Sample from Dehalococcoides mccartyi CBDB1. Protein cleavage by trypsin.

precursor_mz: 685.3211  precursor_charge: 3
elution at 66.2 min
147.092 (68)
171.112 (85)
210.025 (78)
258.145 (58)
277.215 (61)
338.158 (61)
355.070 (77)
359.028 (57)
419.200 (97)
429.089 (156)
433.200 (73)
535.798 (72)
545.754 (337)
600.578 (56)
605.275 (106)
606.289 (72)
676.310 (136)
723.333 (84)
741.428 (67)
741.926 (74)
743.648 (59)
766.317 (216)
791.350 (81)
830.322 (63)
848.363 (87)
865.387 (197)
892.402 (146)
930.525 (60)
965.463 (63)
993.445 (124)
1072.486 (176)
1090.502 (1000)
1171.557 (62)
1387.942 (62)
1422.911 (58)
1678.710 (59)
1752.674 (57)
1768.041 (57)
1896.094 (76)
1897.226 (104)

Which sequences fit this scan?
* ISNYQC(+57.02)VVPTTWNC(+57.02)SPK (prob. 99%)

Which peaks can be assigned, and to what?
[(545.754, "y9 2+"), (605.275, "y5"), (606.289, "b5"), (766.317, "b6"), (791.350, "y6"), (848.363, "b7-NH3"), (865.387, "b7"), (892.402, "y7"), (993.445, "y8"), (1072.486, "y9-H2O"), (1090.502, "y9"), (1171.557, "y10-H2O")]